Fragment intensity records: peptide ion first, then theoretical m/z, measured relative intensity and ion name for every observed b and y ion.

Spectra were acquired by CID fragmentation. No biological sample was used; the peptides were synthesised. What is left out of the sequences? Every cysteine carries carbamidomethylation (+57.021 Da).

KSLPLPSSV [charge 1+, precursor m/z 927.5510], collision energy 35
329.218 2.00 b3
389.203 75.00 y4
426.271 7.00 b4
502.287 5.00 y5
539.355 47.00 b5
599.340 100.00 y6
636.408 3.00 b6
712.424 25.00 y7
723.440 10.00 b7
799.456 7.00 y8
810.472 35.01 b8

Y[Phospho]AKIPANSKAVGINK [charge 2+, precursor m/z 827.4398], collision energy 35
261.156 3.00 y2
374.240 1.00 y3
431.261 9.00 y4
443.169 31.01 b3
527.260 1.00 b9(2+)
530.330 8.00 y5
549.817 2.00 y11(2+)
556.253 32.01 b4
562.779 2.00 b10(2+)
601.367 7.00 y6
606.359 1.00 y12(2+)
612.313 2.00 b11(2+)
653.306 4.00 b5
670.406 10.00 y13(2+)
697.366 5.00 b13(2+)
705.925 2.00 y14(2+)
724.343 3.00 b6
729.462 4.00 y7
754.387 15.00 b14(2+)
816.494 7.00 y8
838.386 7.00 b7
925.418 1.00 b8
930.537 4.00 y9
1001.574 3.00 y10
1053.513 8.00 b9
1098.627 100.00 y11
1124.550 3.00 b10
1211.711 15.00 y12
1223.618 14.00 b11
1280.640 2.00 b12
1393.724 11.00 b13

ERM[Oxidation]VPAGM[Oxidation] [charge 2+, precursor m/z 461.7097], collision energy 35
166.053 8.99 y1
223.075 20.23 y2
294.112 6.74 y3
315.157 1.12 b5(2+)
391.165 100.00 y4
433.186 3.37 b3
490.233 2.25 y5
532.255 64.06 b4
629.308 3.37 b5
637.268 2.25 y6
700.345 13.49 b6
757.366 12.36 b7

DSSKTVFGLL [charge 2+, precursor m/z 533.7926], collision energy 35
203.066 11.11 b2
245.186 7.41 y2
290.098 7.41 b3
302.207 11.11 y3
383.193 3.70 b7(2+)
411.703 11.11 b8(2+)
418.193 14.82 b4
432.763 7.41 y8(2+)
449.276 33.33 y4
468.245 100.00 b9(2+)
476.279 7.41 y9(2+)
519.241 25.93 b5
618.309 29.64 b6
649.392 11.11 y6
765.378 29.64 b7
777.487 7.41 y7
822.399 29.64 b8
864.519 18.52 y8
935.483 66.65 b9

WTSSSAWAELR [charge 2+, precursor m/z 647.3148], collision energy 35
288.203 38.60 y2
373.203 5.26 y6(2+)
375.166 7.02 b3
416.719 3.51 y7(2+)
417.246 19.30 y3
460.235 3.51 y8(2+)
462.198 3.51 b4
488.283 38.60 y4
503.751 10.53 y9(2+)
549.230 7.02 b5
554.275 8.77 y10(2+)
620.267 91.21 b6
674.362 40.36 y5
745.399 28.08 y6
806.347 5.26 b7
832.431 22.80 y7
877.384 8.77 b8
919.463 21.06 y8
1006.495 100.00 y9
1107.543 7.02 y10
1119.510 5.26 b10

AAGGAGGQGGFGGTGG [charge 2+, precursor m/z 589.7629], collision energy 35
200.103 3.03 b3
234.108 8.08 y3
257.124 6.06 b4
291.130 6.06 y4
328.162 23.23 b5
348.151 32.32 y5
385.183 9.09 b6
442.204 6.06 b7
495.220 16.16 y6
552.241 100.00 y7
570.263 57.57 b8
609.263 78.81 y8
627.284 16.16 b9
684.306 16.16 b10
737.321 9.09 y9
794.343 13.13 y10
831.374 72.71 b11
851.364 42.43 y11
888.396 27.27 b12
922.401 9.09 y12
945.417 21.22 b13
979.423 13.13 y13
1036.444 1.01 y14
1046.465 37.38 b14

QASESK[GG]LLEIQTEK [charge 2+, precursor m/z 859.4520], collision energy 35
276.155 7.00 y2
377.203 29.00 y3
416.178 6.00 b4
429.719 7.00 b7(2+)
430.740 9.00 y7(2+)
486.261 9.00 b8(2+)
487.282 20.00 y8(2+)
503.210 4.00 b5
505.262 54.00 y4
550.783 3.00 b9(2+)
607.325 2.00 b10(2+)
608.351 11.00 y9(2+)
618.346 75.00 y5
651.867 29.00 y10(2+)
671.354 6.00 b11(2+)
716.388 5.00 y11(2+)
721.878 8.00 b12(2+)
745.348 31.01 b6
747.388 100.00 y6
759.904 35.01 y12(2+)
786.399 22.00 b13(2+)
795.423 45.00 y13(2+)
860.472 5.00 y7
971.516 13.00 b8
973.556 74.02 y8
1100.558 11.00 b9
1213.642 10.00 b10
1215.694 18.99 y9
1302.726 12.00 y10
1341.701 6.00 b11
1431.769 4.00 y11
1442.749 4.00 b12
1518.801 6.00 y12
1571.791 1.00 b13
1589.838 2.00 y13

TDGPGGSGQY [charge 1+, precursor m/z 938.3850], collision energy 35
428.178 1.00 b5
454.193 2.00 y4
485.199 4.00 b6
511.215 3.00 y5
568.236 2.00 y6
572.231 7.00 b7
629.253 7.00 b8
665.289 37.99 y7
722.310 100.00 y8
757.311 38.99 b9
837.337 3.00 y9

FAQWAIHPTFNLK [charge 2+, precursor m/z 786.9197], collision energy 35
260.197 2.00 y2
347.171 10.00 b3
360.208 1.00 y6(2+)
374.240 5.00 y3
476.245 5.00 b8(2+)
485.279 2.00 y8(2+)
520.798 1.00 y9(2+)
521.308 6.00 y4
533.251 8.00 b4
604.288 25.00 b5
613.838 15.00 y10(2+)
622.356 9.00 y5
657.325 7.00 b11(2+)
677.867 15.00 y11(2+)
713.867 12.00 b12(2+)
717.372 27.00 b6
719.409 99.02 y6
854.431 64.01 b7
856.468 100.00 y7
951.484 5.00 b8
969.552 49.00 y8
1040.589 39.99 y9
1052.531 5.00 b9
1199.600 5.00 b10
1226.668 23.00 y10
1313.643 6.00 b11
1354.727 2.00 y11
1426.727 11.00 b12

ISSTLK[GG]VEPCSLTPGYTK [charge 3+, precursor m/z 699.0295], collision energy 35
201.123 2.00 b2
248.160 1.00 y2
283.153 1.00 y5(2+)
389.203 3.00 b4
390.219 1.00 y7(2+)
411.224 2.00 y3
468.245 2.00 y4
486.772 6.00 b8(2+)
502.287 8.00 b5
513.750 2.00 y9(2+)
535.298 2.00 b9(2+)
562.276 100.00 y10(2+)
565.298 29.00 y5
615.313 5.00 b10(2+)
626.798 37.99 y11(2+)
658.829 4.00 b11(2+)
666.346 28.00 y6
676.332 18.99 y12(2+)
715.371 3.00 b12(2+)
744.425 13.00 b6
765.895 4.00 b13(2+)
779.430 8.00 y7
797.401 16.00 y13(2+)
814.422 1.00 b14(2+)
842.932 1.00 b15(2+)
843.493 16.00 b7
853.943 6.00 y14(2+)
866.462 14.00 y8
904.467 10.00 y15(2+)
924.464 4.00 b16(2+)
947.983 31.01 y16(2+)
972.536 38.99 b8
974.988 6.00 b17(2+)
991.499 7.00 y17(2+)
1026.492 3.00 y9
1123.545 17.00 y10
1252.588 2.00 y11

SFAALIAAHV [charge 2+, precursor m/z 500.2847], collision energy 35
235.108 6.00 b2
255.145 4.00 y2
306.145 6.00 b3
326.182 7.00 y3
377.182 6.00 b4
397.219 15.00 y4
441.745 25.00 b9(2+)
490.266 9.00 b5
510.303 17.00 y5
603.350 9.00 b6
623.388 15.00 y6
674.387 5.00 b7
694.425 100.00 y7
745.424 2.00 b8
765.462 16.00 y8
882.483 5.00 b9

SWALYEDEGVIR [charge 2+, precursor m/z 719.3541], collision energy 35
274.119 22.00 b2
288.203 13.00 y2
345.156 39.99 b3
387.271 6.00 y3
444.293 17.00 y4
458.240 22.00 b4
490.738 2.00 y8(2+)
573.336 10.00 y5
582.798 7.00 y10(2+)
621.303 15.00 b5
675.838 2.00 y11(2+)
688.362 26.00 y6
750.346 7.00 b6
817.405 60.99 y7
865.373 5.00 b7
980.468 100.00 y8
994.415 7.00 b8
1051.437 4.00 b9
1093.552 32.01 y9
1150.505 12.00 b10
1164.589 38.99 y10
1263.589 7.00 b11

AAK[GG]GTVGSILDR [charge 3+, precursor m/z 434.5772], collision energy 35
143.081 4.00 b2
175.119 3.00 y1
258.661 10.00 y4(2+)
272.148 1.00 b5(2+)
290.146 20.00 y2
302.177 7.00 y5(2+)
321.682 45.00 b6(2+)
330.687 17.00 y6(2+)
350.193 7.00 b7(2+)
380.222 6.00 y7(2+)
385.219 13.00 b3
393.709 8.00 b8(2+)
403.230 100.00 y3
450.251 27.00 b9(2+)
459.256 4.00 y9(2+)
506.793 9.00 b10(2+)
516.314 16.00 y4
543.289 15.00 b5
564.306 2.00 b11(2+)
580.325 15.00 y10(2+)
603.346 10.00 y5
642.357 41.99 b6
660.367 17.00 y6
699.378 6.00 b7
786.410 6.00 b8
899.495 1.00 b9